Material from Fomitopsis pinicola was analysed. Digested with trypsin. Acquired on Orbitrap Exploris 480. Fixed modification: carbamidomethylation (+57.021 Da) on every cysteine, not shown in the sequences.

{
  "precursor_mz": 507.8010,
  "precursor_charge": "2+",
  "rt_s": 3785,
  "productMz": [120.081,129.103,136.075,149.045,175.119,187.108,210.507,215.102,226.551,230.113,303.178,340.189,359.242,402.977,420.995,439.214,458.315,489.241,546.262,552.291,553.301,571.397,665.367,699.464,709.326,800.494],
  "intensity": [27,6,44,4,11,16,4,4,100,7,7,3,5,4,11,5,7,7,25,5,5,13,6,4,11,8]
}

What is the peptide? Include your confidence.
DVTQLVLAR (99%)

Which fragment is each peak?
187.108: a2 | 571.397: y5 | 175.119: y1 | 800.494: y7 | 458.315: y4 | 359.242: y3 | 699.464: y6 | 215.102: b2

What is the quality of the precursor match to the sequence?
With a calculated m/z of 507.8007, the error comes to +0.5 ppm.

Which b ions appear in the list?
b2.

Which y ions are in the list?
y1, y3, y4, y5, y6 and y7.

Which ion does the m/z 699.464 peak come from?
That's y6 at m/z 699.464, in other words the last 6 residues (QLVLAR), charge 1+.